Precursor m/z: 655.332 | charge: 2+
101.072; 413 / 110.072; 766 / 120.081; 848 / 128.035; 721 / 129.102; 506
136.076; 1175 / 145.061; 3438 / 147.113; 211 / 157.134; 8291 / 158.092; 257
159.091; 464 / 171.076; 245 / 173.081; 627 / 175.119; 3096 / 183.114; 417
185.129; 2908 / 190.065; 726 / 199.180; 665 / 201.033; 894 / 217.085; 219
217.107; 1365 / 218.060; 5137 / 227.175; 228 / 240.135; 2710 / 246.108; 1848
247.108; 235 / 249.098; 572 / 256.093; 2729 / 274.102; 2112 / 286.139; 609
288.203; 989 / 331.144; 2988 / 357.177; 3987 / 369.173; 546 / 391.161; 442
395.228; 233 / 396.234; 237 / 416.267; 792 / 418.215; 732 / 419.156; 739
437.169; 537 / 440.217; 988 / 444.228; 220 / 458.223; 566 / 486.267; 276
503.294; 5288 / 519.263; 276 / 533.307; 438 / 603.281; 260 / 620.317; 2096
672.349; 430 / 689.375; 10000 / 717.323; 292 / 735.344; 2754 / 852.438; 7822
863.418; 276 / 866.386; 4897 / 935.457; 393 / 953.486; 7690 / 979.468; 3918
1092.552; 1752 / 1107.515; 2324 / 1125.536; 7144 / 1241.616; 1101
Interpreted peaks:
- 175.119: y1 +R
- 288.203: y2 +L
- 416.267: y3 +Q
- 503.294: y4 +S
- 689.375: y5 +W
- 852.438: y6 +Y
- 953.486: y7 +T
- 1125.536: y8 +D(cam)
- 185.129: b2 +AL
- 357.177: b3 +D(cam)
- 458.223: b4 +T
- 158.092: y1-NH3
- 486.267: y4-NH3
- 672.349: y5-NH3
- 1107.515: y8-H2O
- 440.217: b4-H2O
- 603.281: b5-H2O
- 157.134: a2
- 246.108: D(cam)T-CO internal
- 256.093: D(cam)T-H2O internal
- 274.102: D(cam)T internal
- 286.139: LD(cam) internal
- 419.156: D(cam)TY-H2O internal
- 437.169: D(cam)TY internal
- 101.072: immonium Q
- 136.076: immonium Y
- 159.091: immonium W
Ranking:
1) ALD(cam)TYWSQLR [probable]
PTMs: carbamidomethylation on D3
Calculated mass: 1308.6463 Da
Bond coverage: 8 of 9
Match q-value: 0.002
Protein match: Pyruvate carboxylase (SMACR_05967, A0A8S8ZUM7)
Residues: 805-814
Residues the ladder does not order: A1-L2

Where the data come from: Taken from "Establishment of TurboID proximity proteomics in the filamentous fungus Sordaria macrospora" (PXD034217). Organism of origin: Sordaria macrospora. Sample details: material: mycelium; medium: Sordaria Westergaard's medium with 50 nM biotin and 40 mg/L arginine; time: 4 days growth; treatment: biotin boost 10 µM, 30 min; extract: biotin affinity purification (Strep-Tactin). The peptides come from proteins digested with trypsin. Acquisition was done on Q Exactive HF. Charge deconvolution was applied to those fragments whose charge was readable.